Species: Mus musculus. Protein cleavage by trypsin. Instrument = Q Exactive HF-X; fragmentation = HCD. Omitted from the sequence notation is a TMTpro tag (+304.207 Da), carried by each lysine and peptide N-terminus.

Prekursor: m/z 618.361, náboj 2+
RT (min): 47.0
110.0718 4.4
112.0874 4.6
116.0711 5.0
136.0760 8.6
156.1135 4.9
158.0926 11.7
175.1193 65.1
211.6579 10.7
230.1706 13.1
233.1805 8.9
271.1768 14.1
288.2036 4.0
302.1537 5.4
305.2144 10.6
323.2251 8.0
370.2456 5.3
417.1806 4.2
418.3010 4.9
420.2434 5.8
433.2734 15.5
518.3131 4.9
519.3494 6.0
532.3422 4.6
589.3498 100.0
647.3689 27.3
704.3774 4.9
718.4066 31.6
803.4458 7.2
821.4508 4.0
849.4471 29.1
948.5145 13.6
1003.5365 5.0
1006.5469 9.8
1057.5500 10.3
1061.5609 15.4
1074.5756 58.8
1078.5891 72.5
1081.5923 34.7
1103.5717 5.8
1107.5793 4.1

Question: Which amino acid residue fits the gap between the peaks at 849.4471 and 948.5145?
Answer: That is a gap of 99.0674, so it matches valine (V) (residue mass 99.0684).

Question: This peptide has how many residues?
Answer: 8 residues in total.

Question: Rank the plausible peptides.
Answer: QVDAMVLR
Probability correct: 99%

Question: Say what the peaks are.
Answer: 112.0874 imm(R-NH3), 158.0926 y1-NH3, 175.1193 y1, 271.1768 y2-NH3, 288.2036 y2, 302.1537 int. AMV, 305.2144 tag ion, 370.2456 y3-NH3, 417.1806 int. VDAM, 433.2734 b1, 518.3131 y4, 532.3422 b2, 589.3498 y5, 647.3689 b3, 704.3774 y6, 718.4066 b4, 803.4458 y7, 821.4508 a5, 849.4471 b5, 948.5145 b6

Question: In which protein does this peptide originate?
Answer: PNMA family member 8B (Pnma8b, G3X9N3), residues 415 to 422.

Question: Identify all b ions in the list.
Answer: b1, b2, b3, b4, b5 and b6.

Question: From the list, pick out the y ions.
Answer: y1, y2, y4, y5, y6 and y7.

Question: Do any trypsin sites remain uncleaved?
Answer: The peptide contains none.